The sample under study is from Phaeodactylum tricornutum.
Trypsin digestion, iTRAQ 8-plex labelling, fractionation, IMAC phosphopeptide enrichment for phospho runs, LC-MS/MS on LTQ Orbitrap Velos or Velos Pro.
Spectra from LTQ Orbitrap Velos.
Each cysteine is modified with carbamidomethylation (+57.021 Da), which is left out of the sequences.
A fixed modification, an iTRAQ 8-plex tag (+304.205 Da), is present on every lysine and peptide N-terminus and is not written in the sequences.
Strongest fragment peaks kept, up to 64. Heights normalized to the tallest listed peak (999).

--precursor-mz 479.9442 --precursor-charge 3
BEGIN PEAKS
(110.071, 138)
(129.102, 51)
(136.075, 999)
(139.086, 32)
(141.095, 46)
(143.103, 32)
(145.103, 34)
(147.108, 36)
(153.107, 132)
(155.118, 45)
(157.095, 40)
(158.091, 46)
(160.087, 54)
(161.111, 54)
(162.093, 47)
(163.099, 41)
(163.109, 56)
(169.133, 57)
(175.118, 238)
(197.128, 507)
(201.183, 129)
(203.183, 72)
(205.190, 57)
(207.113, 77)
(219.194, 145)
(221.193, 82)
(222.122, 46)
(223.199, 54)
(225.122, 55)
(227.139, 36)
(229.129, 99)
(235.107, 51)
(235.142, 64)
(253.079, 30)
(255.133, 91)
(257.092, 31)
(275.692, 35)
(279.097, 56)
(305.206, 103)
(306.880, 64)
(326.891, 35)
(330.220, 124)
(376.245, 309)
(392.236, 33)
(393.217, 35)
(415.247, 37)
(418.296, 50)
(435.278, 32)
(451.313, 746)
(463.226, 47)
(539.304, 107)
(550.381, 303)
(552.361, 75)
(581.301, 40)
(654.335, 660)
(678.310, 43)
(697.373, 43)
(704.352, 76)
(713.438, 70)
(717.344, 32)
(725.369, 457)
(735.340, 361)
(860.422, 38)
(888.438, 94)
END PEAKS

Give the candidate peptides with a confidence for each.
AYDAYVK
Est. probability: 99%

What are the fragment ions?
* 451.313 = y1+
* 550.381 = y2+
* 275.692 = y2++
* 713.438 = y3+
* 376.245 = b1+
* 539.304 = b2+
* 654.335 = b3+
* 725.369 = b4+
* 888.438 = b5+
* 697.373 = a4+
* 207.113 = int. AY-CO
* 235.107 = int. AY
* 279.097 = int. YD
* 136.075 = Y immonium
* 305.206 = tag ion

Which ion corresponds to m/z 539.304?
m/z 539.304 corresponds to b2+, i.e. the first 2 residues (AY), charge 1+.

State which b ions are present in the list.
b1, b2, b3, b4 and b5.